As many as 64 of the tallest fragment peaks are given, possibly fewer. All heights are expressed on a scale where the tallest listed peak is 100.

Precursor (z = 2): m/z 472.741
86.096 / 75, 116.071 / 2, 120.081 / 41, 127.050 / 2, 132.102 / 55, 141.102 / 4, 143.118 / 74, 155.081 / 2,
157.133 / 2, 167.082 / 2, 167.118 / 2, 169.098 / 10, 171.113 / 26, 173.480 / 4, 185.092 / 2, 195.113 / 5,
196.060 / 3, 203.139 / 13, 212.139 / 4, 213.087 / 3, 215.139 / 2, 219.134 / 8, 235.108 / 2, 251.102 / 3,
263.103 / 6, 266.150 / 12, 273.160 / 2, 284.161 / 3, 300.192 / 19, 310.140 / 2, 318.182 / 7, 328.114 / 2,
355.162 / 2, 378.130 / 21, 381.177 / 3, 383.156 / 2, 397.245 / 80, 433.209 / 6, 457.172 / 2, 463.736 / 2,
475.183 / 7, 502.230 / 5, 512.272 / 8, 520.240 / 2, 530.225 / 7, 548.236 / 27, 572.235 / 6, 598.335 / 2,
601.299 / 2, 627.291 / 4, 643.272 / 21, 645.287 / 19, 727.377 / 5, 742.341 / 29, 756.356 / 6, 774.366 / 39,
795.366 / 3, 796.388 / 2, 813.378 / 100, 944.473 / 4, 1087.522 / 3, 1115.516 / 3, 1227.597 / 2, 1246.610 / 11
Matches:
  GIFDDPPAL (confidence 0.99)
Chemical formula: C44H65N9O14
Intensity explained: 87%
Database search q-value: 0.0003
Protein match: Double-strand-break repair protein rad21 homolog (RAD21, O60216)
Neutral mass: 943.467 Da
Ion assignments:
m/z 132.102: y1
m/z 203.139: y2
m/z 300.192: y3
m/z 397.245: y4
m/z 512.272: y5
m/z 774.366: y7
m/z 171.113: b2
m/z 318.182: b3
m/z 433.209: b4
m/z 548.236: b5
m/z 645.287: b6
m/z 742.341: b7
m/z 813.378: b8
m/z 756.356: y7-18
m/z 530.225: b5-18
m/z 795.366: b8-18
m/z 143.118: a2
m/z 520.240: a5
m/z 463.736: precursor-18(2+)
m/z 944.473: precursor
m/z 141.102: int(PA-28)
m/z 167.118: int(PP-28)
m/z 169.098: int(PA)
m/z 185.092: int(DP-28)
m/z 195.113: int(PP)
m/z 213.087: int(DP)
m/z 235.108: int(FD-28)
m/z 263.103: int(FD)
m/z 266.150: int(PPA)
m/z 310.140: int(DPP)
m/z 328.114: int(DDP)
m/z 378.130: int(FDD)
m/z 381.177: int(DPPA)
m/z 475.183: int(FDDP)
m/z 86.096: immonium L/I
m/z 120.081: immonium F

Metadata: The sample was taken from Homo sapiens. Recorded for this sample: run type: fraction series; strain: SK-N-MC expressing HLA-A*02:01; material: cells; health: Ewing sarcoma; treatment: untreated; extract: HLA class I peptides (bb7.2 immunoprecipitation); fraction: 7. The peptides were not produced by a protease digestion step. Acquisition instrument: Orbitrap Fusion.